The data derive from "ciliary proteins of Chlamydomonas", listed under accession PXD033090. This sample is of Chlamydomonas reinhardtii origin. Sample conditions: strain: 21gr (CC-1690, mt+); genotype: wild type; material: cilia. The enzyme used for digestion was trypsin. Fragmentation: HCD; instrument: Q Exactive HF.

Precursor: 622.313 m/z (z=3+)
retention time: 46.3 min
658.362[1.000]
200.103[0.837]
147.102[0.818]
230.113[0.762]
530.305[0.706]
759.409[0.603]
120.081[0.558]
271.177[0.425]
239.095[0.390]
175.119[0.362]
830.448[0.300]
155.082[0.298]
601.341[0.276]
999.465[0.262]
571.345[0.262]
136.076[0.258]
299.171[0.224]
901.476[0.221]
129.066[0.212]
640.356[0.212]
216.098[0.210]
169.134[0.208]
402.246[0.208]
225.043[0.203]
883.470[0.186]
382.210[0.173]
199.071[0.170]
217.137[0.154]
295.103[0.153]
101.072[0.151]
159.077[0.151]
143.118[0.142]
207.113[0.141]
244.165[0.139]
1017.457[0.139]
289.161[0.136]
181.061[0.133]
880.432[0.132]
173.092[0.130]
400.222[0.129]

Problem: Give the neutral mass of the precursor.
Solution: It comes to 1863.917 Da, via (m/z − 1.00728) × 3.

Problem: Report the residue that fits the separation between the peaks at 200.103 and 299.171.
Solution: The residue matching the gap of 99.068 is valine (V), residue mass 99.068.

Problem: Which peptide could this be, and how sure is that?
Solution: AGAVTSTTM[Oxidation]GAAATGAGALNR
Match probability: 99%

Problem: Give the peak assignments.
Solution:
101.072 → a2
129.066 → b2
155.082 → int(AT-H2O)
159.077 → int(TG)
173.092 → int(AT)
175.119 → y1
200.103 → b3
230.113 → int(ATG)
271.177 → a4
289.161 → y2
299.171 → b4
382.210 → b5-H2O
400.222 → b5
402.246 → y3
530.305 → y5
601.341 → y6
658.362 → y7
759.409 → y8
830.448 → y9
883.470 → y10-H2O
901.476 → y10
1017.457 → b12-H2O

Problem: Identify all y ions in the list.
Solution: y1, y2, y3, y5, y6, y7, y8, y9 and y10.